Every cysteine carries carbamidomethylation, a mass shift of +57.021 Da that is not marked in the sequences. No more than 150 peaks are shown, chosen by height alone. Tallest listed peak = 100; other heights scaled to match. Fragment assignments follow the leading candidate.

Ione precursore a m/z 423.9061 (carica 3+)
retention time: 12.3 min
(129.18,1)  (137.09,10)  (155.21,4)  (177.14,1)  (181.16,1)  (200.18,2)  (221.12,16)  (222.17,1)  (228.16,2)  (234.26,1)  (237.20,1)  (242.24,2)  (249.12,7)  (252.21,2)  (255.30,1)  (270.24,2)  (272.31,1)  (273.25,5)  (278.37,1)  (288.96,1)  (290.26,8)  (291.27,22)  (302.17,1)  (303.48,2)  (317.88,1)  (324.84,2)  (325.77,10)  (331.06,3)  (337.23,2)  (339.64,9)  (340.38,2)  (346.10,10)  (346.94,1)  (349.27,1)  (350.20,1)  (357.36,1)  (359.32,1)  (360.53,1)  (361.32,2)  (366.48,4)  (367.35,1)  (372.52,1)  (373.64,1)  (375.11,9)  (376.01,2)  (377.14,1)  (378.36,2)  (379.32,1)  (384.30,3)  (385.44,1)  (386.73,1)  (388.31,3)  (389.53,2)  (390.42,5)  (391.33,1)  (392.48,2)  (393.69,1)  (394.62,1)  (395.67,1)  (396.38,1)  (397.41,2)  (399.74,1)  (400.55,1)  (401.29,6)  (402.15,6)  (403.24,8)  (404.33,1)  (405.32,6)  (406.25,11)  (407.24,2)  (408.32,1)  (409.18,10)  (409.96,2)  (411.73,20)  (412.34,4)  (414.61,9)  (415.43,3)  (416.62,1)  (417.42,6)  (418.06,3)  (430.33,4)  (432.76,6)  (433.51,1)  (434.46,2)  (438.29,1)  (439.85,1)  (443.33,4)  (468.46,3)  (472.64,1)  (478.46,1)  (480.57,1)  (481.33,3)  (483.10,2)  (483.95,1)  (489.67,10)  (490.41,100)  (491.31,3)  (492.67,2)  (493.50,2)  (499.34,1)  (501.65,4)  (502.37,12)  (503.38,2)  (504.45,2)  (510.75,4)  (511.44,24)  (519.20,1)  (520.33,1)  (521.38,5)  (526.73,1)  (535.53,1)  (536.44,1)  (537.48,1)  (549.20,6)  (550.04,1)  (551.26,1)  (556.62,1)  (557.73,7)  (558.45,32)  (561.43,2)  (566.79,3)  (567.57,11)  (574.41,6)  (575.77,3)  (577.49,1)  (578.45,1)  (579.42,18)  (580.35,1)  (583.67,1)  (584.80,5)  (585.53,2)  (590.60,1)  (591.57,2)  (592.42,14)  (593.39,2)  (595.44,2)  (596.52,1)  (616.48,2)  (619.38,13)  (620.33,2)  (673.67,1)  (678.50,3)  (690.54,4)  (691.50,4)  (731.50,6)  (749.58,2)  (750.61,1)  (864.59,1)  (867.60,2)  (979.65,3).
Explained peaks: 155.21: y1, 221.12: a2, 249.12: b2, 273.25: y2-H2O, 291.27: y2, 339.64: b6 2+, 346.10: y6 2+, 375.11: b7 2+, 388.31: y3-H2O, 406.25: y3, 407.24: y3 iso1, 414.61: y7 2+, 432.76: b8 2+, 443.33: y8 2+, 490.41: b9 2+, 502.37: y9-H2O 2+, 511.44: y9 2+, 521.38: y4, 558.45: b10 2+, 579.42: b5, 580.35: b5 iso1, 592.42: y5, 593.39: y5 iso1, 678.50: b6, 979.65: b9
Best candidate: TFK(+8)GHVADDK(+8)K(+8) (0.99)
Mods: a heavy SILAC label on K3, a heavy SILAC label on K10 and a heavy SILAC label on K11
Formula: C37[13C]18H88N10[15N]6O17
Calculated mass: 1268.6939 Da
Precursor mass error: +2.0 ppm
Intensity explained: 50%
Bond coverage: 9 of 10
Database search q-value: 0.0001
Source protein: Small ribosomal subunit protein uS19 (rpsS, A6QJ88)
Organism: Staphylococcus aureus
Observed mass: 1268.696 Da
Order not fixed by the main ion series: T1-F2

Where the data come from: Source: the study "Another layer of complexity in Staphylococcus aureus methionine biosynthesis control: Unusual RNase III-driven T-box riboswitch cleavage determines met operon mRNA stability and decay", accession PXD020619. The biological material was derived from Staphylococcus aureus subsp. aureus str. Newman. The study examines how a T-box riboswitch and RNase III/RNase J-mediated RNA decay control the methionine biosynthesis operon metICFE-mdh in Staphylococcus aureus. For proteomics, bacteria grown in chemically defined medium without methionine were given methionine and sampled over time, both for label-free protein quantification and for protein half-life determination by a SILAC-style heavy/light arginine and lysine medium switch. enzyme=trypsin. Note that fragmentation was by CID. Fragment m/z values are accurate only to about 0.5.